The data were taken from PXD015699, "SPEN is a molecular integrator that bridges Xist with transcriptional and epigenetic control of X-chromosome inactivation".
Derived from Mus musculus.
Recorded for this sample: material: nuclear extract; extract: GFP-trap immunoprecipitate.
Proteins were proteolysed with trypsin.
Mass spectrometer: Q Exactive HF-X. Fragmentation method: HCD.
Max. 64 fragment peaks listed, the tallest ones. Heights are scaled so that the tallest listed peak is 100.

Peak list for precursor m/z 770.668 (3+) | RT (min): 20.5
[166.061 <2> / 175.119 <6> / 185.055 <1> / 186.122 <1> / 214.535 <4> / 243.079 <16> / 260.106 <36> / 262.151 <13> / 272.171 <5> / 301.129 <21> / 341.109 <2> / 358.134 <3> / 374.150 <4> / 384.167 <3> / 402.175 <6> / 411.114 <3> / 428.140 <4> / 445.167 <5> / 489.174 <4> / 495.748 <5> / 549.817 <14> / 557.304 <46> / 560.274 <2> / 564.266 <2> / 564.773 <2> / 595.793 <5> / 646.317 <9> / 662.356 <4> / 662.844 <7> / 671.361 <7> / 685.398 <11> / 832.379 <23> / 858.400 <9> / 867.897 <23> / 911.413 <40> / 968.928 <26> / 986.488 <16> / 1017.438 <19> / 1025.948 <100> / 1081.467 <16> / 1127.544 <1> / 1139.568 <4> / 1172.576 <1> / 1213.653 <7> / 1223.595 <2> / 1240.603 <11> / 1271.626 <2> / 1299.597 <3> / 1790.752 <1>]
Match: MQNDSAENETAEGEEKRESR, 99%
Matched intensity: 64%
Bonds covered: 11 of 19
Protein match: Caldesmon 1 (Cald1, E9QA15)
Location: 137-156
Protein's organism: Mus musculus
Labelled peaks: 175.12 -> y1, 262.15 -> y2, 495.75 -> y8^2, 560.27 -> y9^2, 595.79 -> y10^2, 646.32 -> y11^2, 832.38 -> y14^2, 867.90 -> y15^2, 911.41 -> y16^2, 968.93 -> y17^2, 1025.95 -> y18^2, 260.11 -> b2, 374.15 -> b3, 489.17 -> b4, 1172.58 -> y10-H2O, 1017.44 -> y18-NH3^2, 1081.47 -> y19-NH3^2, 243.08 -> b2-NH3, 358.13 -> int. QND, 445.17 -> int. QNDS